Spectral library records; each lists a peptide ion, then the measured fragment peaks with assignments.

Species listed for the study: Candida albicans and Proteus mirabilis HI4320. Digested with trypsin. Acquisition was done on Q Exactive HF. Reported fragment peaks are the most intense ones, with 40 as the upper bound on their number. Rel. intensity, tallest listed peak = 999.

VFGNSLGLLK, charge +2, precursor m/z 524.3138
120.0811 999 imm F
120.0905 56
127.0871 273
129.1023 88 y1-H2O
130.0863 40 y1-NH3
136.0759 471
147.1130 77 y1
155.0817 325
157.1335 51
173.0928 32
175.1194 116
177.1024 109
191.1186 48
201.1242 32
205.0976 68
207.1133 100
217.1335 40
219.1119 44
219.1494 180 a2
258.1455 38 internal-SLG
260.1968 41 y2
263.1393 471
288.2029 56
302.1506 33
303.1341 46
320.1586 160
402.2136 32
403.2179 55
419.2407 43
420.2450 44
430.3026 82 y4
506.2386 90
543.3821 38 y5
696.3851 49
697.3932 64
744.4595 32 y7
801.4831 108 y8
811.4124 39
812.4160 40
883.4588 51
Confidence in the match: 99%

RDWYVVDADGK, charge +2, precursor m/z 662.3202
120.0809 194
129.1022 622 y1-H2O
130.0862 270 y1-NH3
141.1019 55
147.1125 266 y1
159.0766 46 internal-DA-CO
175.1185 128
186.1234 217 y2-H2O
187.0712 48 internal-DA
187.1083 92 y2-NH3
191.1176 103
204.1341 999 y2
215.1019 76 internal-VD
255.1081 97 b2-NH3
272.1350 215 b2
301.1507 63 y3-H2O
319.1613 270 y3
372.1875 106 y4-H2O
390.1980 232 y4
505.2253 129 y5
576.2556 55
593.2853 77 a4
599.3507 157
604.2715 96
621.2769 219 b4
675.3159 65
692.3510 234 a5
703.3240 82 b5-NH3
720.3448 325 b5
791.4162 159 a6
819.4171 107 b6
836.4379 45
862.4540 84
917.4136 111 b7-NH3
934.4413 599 b7
1005.4769 54 b8
1048.5146 93
1103.4691 65 b9-NH3
1120.5068 301 b9
1177.5231 73 b10
Confidence in the match: 99%

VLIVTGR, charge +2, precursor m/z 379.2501
120.0809 801
129.1023 177
130.0865 69
143.1177 200
147.1128 56
157.1336 55
158.0922 468 y1-NH3
171.1121 90
172.1077 78
175.1189 778 y1
185.0560 72
185.1646 900 a2
199.1804 174 internal-LI-CO
201.1237 62 internal-VT
213.1596 407 b2
215.1140 220 y2-NH3
215.1392 389
227.1759 56 internal-LI
228.1329 77
232.1405 80 y2
233.1642 81
243.1341 169
271.1777 60
288.2025 132
316.1609 229 y3-NH3
328.1979 138
333.1882 263 y3
345.2234 161
362.1848 57
415.2309 72 y4-NH3
432.2561 724 y4
444.2924 136
514.2983 56
515.3297 612
545.3402 999 y5
626.3650 66
642.3885 61
643.4008 101
644.3733 264
658.4222 179 y6
Confidence in the match: 99%